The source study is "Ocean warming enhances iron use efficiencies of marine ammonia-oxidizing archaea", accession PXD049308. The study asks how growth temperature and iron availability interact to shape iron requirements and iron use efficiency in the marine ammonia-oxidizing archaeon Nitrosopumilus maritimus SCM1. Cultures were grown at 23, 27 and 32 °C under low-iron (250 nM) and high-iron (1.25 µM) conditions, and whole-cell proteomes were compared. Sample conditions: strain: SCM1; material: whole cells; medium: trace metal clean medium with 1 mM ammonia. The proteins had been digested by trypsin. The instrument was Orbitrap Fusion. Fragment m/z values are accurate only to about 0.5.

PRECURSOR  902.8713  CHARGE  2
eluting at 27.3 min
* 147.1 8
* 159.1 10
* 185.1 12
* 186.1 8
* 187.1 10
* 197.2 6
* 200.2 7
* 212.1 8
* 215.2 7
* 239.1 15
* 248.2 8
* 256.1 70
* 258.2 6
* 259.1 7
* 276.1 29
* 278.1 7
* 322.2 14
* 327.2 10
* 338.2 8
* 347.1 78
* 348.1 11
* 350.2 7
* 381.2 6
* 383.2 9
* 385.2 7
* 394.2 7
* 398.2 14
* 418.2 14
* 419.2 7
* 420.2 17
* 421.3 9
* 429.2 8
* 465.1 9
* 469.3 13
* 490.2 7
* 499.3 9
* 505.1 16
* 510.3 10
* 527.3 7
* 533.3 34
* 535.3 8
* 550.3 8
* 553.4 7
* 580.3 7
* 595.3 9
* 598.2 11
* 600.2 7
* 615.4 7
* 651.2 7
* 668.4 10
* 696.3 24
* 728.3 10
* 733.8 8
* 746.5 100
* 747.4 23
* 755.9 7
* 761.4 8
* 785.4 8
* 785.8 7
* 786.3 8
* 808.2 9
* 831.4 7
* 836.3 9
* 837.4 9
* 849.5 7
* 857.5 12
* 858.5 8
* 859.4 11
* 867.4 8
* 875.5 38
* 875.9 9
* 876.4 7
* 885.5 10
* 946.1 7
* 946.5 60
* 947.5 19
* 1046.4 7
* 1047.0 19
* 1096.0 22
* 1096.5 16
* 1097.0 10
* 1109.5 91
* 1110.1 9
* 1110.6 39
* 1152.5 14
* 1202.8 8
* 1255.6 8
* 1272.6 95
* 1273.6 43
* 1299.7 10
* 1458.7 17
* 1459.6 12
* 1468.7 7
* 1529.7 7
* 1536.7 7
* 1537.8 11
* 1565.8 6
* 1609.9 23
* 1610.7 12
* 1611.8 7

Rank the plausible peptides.
DC(cam)AWYYAEPNDAAMK, almost certain, 99%

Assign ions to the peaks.
147.1 y1, 159.1 Imm-W, 248.2 a2, 258.2 b2-H2O, 259.1 b2-NH3, 276.1 b2, 278.1 y2, 347.1 b3, 420.2 y4, 533.3 b4, 535.3 y5, 668.4 a5, 696.3 b5, 746.5 y7, 747.4 y7 isotope, 831.4 a6, 859.4 b6, 875.5 y8, 946.5 y9, 947.5 y9 isotope, 1109.5 y10, 1255.6 y11-NH3, 1272.6 y11, 1273.6 y11 isotope, 1458.7 y12, 1459.6 y12 isotope, 1529.7 y13

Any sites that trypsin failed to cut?
No missed cleavages.